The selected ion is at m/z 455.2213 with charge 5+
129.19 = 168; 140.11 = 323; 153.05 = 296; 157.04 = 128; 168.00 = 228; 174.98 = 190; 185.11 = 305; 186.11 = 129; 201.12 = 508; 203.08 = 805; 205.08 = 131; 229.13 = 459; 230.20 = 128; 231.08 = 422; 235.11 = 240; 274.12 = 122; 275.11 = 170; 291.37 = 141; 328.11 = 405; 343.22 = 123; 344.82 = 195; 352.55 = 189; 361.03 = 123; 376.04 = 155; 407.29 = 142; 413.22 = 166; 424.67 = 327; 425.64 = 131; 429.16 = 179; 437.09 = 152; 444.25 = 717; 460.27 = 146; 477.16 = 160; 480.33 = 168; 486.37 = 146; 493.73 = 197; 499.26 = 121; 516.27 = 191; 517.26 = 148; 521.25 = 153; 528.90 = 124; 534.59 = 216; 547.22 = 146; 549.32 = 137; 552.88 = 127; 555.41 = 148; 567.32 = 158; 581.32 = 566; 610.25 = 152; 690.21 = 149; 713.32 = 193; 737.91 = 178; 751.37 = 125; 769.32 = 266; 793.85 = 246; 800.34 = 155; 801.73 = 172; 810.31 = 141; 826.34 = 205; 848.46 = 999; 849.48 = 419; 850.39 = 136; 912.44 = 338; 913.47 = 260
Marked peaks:
203.08  a2
444.25  y4
581.32  y5
231.08  b2
328.11  b3
174.98  y1
291.37  y5^2
157.04  y1-18
Putative peptide: TEPM[Oxidation]VINM[Oxidation]GPHHPSMHGVLR
Estimated probability: 60%
Could also be: TEPM[Oxidation]VINMGPHHPSM[Oxidation]HGVLR, 15%; TEPMVINM[Oxidation]GPHHPSM[Oxidation]HGVLR, 15%
Protein match: NAD(P)H-quinone oxidoreductase subunit H (ndhH, Q10VG2)
Protein positions: 8-27
Species: Trichodesmium erythraeum
Precursor neutral mass: 2271.070 Da

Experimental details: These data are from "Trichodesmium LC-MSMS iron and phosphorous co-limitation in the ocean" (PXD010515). Material from Trichodesmium erythraeum IMS101 was analysed. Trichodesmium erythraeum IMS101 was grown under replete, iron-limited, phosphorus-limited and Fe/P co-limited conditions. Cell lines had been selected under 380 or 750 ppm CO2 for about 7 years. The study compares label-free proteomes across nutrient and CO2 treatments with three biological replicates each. Protease used: trypsin. For these measurements the instrument was Orbitrap Fusion. Fragment masses are of low resolution, good to about 0.5 m/z.